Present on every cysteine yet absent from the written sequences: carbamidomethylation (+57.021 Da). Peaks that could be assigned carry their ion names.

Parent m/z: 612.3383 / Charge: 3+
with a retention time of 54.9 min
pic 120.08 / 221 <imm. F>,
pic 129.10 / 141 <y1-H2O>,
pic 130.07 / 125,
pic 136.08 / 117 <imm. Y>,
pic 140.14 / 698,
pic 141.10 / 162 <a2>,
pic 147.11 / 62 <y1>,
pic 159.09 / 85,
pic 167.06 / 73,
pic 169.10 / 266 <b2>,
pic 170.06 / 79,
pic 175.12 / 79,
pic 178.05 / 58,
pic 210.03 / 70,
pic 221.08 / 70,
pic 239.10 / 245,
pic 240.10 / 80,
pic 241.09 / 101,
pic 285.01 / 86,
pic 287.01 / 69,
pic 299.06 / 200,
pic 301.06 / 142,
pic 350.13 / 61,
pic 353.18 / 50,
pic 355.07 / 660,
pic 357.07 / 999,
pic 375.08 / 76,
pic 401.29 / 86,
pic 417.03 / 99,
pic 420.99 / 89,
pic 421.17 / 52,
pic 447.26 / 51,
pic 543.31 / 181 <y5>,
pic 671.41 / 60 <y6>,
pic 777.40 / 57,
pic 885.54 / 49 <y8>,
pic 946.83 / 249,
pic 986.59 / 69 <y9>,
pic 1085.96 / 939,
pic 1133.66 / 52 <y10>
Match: PAIADYAFTTLKPELGK
Estimated probability: 90%
PTMs: none; Molecular formula: C86H135N19O25; Error: +3.0 ppm; Backbone bonds with an ion: 7 of 16; Taxon: Homo sapiens

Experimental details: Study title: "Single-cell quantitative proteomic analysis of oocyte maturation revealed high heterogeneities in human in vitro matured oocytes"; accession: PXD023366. The sample material stems from Homo sapiens. Conditions of this sample: material: oocyte (single cell); time: germinal vesicle stage; treatment: none (immature). The protease used was trypsin. Spectra from Q Exactive HF, fragmentation method HCD.